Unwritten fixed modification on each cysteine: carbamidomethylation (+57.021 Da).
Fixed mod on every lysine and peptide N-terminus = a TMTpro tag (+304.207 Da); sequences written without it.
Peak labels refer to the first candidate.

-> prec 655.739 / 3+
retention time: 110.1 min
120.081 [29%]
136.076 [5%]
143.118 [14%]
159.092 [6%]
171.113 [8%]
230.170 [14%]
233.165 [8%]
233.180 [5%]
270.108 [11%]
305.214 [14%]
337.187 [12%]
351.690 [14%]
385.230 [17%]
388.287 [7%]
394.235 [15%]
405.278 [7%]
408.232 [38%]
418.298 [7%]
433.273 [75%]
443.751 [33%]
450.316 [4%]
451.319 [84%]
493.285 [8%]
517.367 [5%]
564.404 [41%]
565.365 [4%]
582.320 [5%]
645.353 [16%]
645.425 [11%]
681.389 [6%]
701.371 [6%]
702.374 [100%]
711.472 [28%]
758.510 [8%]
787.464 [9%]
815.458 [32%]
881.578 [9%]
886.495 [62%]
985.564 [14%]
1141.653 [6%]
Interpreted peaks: 451.319 (y1) | 564.404 (y2) | 711.472 (y3) | 881.578 (y5) | 433.273 (b1) | 645.353 (b3) | 702.374 (b4) | 815.458 (b5) | 886.495 (b6) | 985.564 (b7) | 1141.653 (b9) | 405.278 (a1) | 787.464 (a5) | 143.118 (GI-CO internal) | 171.113 (GI internal) | 270.108 (PDG internal) | 120.081 (immonium F) | 305.214 (cleaved tag)
Likeliest peptide: QPDGIAVVGIFLK (secure)
Molecular formula: C80[13C]14H155N17[15N]4O23 | Explained intensity: 70% | Cleavages seen: 11 of 12 | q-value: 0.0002

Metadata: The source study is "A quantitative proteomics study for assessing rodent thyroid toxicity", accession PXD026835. Sample organism: Rattus norvegicus. Conditions of this sample: strain: Wistar (RjHan:WI), male; material: liver; fraction: 1. The peptides result from digestion with trypsin. Note that the data were acquired on Q Exactive HF with HCD fragmentation.